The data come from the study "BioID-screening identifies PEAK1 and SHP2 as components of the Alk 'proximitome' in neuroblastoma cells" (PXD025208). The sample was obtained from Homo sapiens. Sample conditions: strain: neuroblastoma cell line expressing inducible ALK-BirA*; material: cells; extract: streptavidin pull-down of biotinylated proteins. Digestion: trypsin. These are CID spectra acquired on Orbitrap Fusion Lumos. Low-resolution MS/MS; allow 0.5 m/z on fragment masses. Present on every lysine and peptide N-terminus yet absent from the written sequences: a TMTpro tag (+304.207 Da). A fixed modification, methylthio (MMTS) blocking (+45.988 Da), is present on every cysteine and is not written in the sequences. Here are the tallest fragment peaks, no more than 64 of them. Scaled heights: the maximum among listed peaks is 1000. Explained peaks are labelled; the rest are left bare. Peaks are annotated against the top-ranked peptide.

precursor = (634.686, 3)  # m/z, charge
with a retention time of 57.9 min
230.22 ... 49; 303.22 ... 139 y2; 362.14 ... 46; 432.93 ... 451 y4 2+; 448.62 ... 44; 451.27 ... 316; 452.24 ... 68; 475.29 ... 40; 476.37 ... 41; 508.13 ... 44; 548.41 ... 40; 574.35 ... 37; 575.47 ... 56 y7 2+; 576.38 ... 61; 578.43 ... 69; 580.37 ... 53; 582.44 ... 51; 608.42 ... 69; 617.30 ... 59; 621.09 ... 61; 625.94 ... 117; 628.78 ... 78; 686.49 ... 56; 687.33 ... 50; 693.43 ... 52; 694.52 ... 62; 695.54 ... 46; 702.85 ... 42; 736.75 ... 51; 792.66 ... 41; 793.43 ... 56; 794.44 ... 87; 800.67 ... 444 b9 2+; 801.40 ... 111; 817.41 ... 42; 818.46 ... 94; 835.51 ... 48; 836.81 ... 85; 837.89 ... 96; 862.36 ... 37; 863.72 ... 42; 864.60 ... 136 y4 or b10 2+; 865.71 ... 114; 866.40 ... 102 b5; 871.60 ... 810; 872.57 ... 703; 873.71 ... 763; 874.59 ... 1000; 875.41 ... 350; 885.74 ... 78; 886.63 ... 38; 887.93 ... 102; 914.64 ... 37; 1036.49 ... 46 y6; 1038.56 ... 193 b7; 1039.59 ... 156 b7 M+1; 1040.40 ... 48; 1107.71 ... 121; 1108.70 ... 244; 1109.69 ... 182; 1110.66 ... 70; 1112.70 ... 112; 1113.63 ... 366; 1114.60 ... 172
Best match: SVCLIGDKEQR 85%
Chemical formula: C68[13C]14H142N18[15N]4O24S2
Monoisotopic mass: 1901.0360 Da
Explained intensity: 18%
Bond coverage: 4 of 10
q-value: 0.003
From protein: SWI/SNF-related matrix-associated actin-dependent regulator of chromatin subfamily A member 5 (SMARCA5, O60264)
Protein positions: 257-267
Species: Homo sapiens